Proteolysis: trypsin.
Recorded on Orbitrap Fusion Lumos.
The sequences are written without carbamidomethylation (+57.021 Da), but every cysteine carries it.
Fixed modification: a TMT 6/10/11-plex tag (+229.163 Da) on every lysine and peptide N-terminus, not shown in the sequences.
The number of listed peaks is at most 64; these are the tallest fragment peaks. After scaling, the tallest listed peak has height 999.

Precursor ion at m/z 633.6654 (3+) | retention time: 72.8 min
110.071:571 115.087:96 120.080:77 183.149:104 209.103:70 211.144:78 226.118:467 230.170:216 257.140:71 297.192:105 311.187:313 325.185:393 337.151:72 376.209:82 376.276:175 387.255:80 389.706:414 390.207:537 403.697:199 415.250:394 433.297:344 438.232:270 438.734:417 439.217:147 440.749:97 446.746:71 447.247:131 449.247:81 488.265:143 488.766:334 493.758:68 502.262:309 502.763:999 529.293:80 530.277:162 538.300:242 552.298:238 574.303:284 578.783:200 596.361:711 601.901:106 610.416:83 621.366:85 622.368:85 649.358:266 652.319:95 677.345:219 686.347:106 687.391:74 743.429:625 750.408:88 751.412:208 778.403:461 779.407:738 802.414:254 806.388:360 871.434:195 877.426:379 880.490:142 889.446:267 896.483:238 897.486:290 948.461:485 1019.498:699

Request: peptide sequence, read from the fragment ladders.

Precursor record: m/z 633.6654 | charge 3+ | neutral mass 1897.974 Da.

The y ions, taken from the C-terminus, build up from water plus a proton (19.018):
y1 376.276: +357.258 = K(+229.16)
y2 433.297: +57.021 = G
y3 596.361: +163.064 = Y
y4 743.429: +147.068 = F
y5 880.490: +137.061 = H
Spacing between the final y ion and MH+: 1018.49 = an open gap

The b ions, taken from the N-terminus, build up from a proton (1.007):
b 530.277: +529.270 = tentatively H + Y, or N + W, after taking off the terminal +229.16, order unknown
b 677.345: +147.068 = F
b 806.388: +129.043 = E
b 877.426: +71.038 = A
b 948.461: +71.035 = A
b 1019.498: +71.037 = A

What the steps support is (529.270 Da)FEAAAHFYGK; they leave the rest open.

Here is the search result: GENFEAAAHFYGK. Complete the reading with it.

The gap of 529.270 is [+229.1629]-GEN, calculated 529.270.
The peptide's calculated mass is 1897.973 Da.

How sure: very high, 99%
Matched peaks:
110.07: imm H
120.08: imm F
230.17: whole tag
376.28: y1
433.30: y2
440.75: y5^2
530.28: b3
578.78: b9^2
596.36: y3
652.32: b10^2
677.35: b4
743.43: y4
806.39: b5
877.43: b6
880.49: y5
948.46: b7
1019.50: b8